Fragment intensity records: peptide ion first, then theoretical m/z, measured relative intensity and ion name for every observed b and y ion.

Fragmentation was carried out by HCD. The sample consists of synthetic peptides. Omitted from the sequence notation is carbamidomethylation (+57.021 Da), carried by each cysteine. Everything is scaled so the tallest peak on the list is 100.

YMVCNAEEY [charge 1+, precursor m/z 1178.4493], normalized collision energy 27
295.111  77 b2
394.180  35 b3
554.210  29 b4
668.253  17 b5
739.290  100 b6
785.277  36 y6
868.333  42 b7
997.375  45 b8

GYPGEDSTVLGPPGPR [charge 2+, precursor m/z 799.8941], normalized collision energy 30
175.119  14 y1
221.092  4 b2
272.172  3 y2
426.246  12 y4
523.299  50 y5
580.320  100 y6
641.325  4 y13^2+
689.852  99 y14^2+
693.404  63 y7
792.473  25 y8
893.520  18 y9
980.552  31 y10
1095.579  24 y11
1224.622  9 y12
1281.643  31 y13
1378.696  9 y14

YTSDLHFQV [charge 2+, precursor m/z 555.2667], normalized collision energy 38
118.086  26 y1
246.145  15 y2
265.118  49 b2
393.213  20 y3
467.177  7 b4
530.272  100 y4
643.356  35 y5
717.320  13 b6
758.383  8 y6
845.415  35 y7
946.463  27 y8

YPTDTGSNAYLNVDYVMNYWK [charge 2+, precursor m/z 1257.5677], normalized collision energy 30
147.113  11 y1
261.123  21 b2
333.192  74 y2
362.171  10 b3
477.198  44 b4
496.255  44 y3
578.246  14 b5
610.298  46 y4
741.339  100 y5
836.342  15 b8
840.407  44 y6
907.379  50 b9
1003.471  49 y7
1070.443  32 b10
1118.498  77 y8
1176.036  14 y20^2+
1183.527  12 b11
1217.566  26 y9
1297.570  14 b12
1331.609  42 y10
1444.693  57 y11
1511.665  15 b14
1607.756  14 y12

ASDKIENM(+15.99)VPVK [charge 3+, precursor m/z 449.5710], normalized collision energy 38
147.113  55 y1
159.076  20 b2
172.121  3 y3^2+
246.181  16 y2
258.145  8 b5^2+
343.234  100 y3
352.194  4 y6^2+
402.198  6 b4
442.302  13 y4
453.205  4 b8^2+
515.282  5 b5
537.305  6 y9^2+
644.325  6 b6
703.381  9 y6
758.368  5 b7
832.423  14 y7
945.507  9 y8